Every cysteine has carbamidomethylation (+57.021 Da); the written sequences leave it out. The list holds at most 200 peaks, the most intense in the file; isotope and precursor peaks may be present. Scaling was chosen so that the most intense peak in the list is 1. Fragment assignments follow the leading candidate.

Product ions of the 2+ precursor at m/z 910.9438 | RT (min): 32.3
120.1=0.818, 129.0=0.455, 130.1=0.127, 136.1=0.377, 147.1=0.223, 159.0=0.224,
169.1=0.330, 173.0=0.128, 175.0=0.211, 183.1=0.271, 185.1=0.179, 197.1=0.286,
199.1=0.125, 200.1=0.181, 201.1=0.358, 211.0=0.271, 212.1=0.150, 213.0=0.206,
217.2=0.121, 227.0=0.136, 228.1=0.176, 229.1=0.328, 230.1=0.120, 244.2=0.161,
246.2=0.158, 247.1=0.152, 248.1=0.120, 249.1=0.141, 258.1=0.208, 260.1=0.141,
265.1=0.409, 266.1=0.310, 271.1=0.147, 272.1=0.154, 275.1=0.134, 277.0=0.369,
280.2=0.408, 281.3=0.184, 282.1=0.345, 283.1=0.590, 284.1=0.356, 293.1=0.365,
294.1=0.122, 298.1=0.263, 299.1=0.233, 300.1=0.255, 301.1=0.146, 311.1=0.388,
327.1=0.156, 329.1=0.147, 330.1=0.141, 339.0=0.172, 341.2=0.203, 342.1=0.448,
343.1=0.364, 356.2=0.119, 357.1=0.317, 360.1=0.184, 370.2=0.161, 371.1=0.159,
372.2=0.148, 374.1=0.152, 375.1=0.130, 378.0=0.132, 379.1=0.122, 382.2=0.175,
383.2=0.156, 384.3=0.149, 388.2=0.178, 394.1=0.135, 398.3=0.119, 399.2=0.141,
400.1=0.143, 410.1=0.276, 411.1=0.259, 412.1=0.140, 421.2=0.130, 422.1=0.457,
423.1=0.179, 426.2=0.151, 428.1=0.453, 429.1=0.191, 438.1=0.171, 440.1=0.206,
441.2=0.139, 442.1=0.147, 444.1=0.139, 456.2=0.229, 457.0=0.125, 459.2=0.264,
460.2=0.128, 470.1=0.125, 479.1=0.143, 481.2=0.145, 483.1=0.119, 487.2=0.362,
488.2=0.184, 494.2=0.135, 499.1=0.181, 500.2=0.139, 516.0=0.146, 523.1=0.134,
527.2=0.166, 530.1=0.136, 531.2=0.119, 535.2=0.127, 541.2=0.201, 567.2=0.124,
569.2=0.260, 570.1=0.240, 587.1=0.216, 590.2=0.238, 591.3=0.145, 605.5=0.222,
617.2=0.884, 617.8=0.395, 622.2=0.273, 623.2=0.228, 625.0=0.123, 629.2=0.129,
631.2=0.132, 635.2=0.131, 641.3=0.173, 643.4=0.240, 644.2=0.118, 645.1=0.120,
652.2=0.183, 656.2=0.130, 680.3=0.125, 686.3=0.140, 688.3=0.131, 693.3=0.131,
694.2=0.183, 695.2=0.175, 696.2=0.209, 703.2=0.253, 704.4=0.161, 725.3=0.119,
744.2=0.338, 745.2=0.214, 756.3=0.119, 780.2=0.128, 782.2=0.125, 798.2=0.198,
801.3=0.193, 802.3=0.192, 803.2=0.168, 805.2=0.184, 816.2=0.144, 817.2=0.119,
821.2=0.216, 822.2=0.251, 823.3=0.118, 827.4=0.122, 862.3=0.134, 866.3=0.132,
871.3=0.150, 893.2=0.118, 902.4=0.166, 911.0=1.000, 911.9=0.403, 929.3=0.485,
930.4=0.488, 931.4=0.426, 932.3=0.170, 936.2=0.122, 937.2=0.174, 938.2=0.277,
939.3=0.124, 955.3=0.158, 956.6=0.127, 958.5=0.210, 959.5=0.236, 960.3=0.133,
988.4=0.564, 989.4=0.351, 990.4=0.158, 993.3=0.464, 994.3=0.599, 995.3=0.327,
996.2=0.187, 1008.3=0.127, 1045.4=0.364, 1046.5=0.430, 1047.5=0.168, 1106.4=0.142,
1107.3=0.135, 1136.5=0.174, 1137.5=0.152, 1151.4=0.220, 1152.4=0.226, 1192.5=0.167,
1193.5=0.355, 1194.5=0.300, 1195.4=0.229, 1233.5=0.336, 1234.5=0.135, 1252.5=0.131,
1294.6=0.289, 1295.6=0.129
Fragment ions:
| m/z | ion |
|---|---|
| 147.1 | y(1) +K |
| 260.1 | y(2) +I |
| 388.2 | y(3) +Q |
| 459.2 | y(4) +A |
| 590.2 | y(5) +M |
| 703.2 | y(6) +L |
| 931.4 | y(8) +EV |
| 988.4 | y(9) +G |
| 1151.4 | y(10) +Y |
| 1252.5 | y(11) +T |
| 293.1 | b(2) +EY |
| 440.1 | b(3) +F |
| 569.2 | b(4) +E |
| 129.0 | y(1)-H2O |
| 275.1 | b(2)-H2O |
| 422.1 | b(3)-H2O |
| 652.2 | b(5)-H2O |
| 265.1 | a(2) |
| 805.2 | a(6) |
| 120.1 | imm(F) |
| 136.1 | imm(Y) |
| 423.1 | b(3)-H2O isotope |
| 932.3 | y(8) isotope |
| 989.4 | y(9) isotope |
Hits:
* EYFETYGEVLMAQIK [99%]
Chemical formula: C84H125N17O26S; Calculated mass: 1819.8702 Da; Share of listed intensity explained: 16%; Backbone bonds with an ion: 12 of 14; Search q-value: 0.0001; Organism: Drosophila melanogaster; Measured neutral mass: 1819.873 Da; Order not shown by the fragments: E1-Y2, E8-V9

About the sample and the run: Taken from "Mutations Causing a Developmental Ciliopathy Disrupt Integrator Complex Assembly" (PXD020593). Species listed for the study: Drosophila melanogaster and Homo sapiens. Sample details: strain: S2. Digestion of the proteins employed trypsin. Which instrument? Orbitrap Fusion. The fragment scans are low resolution (about ±0.5 m/z).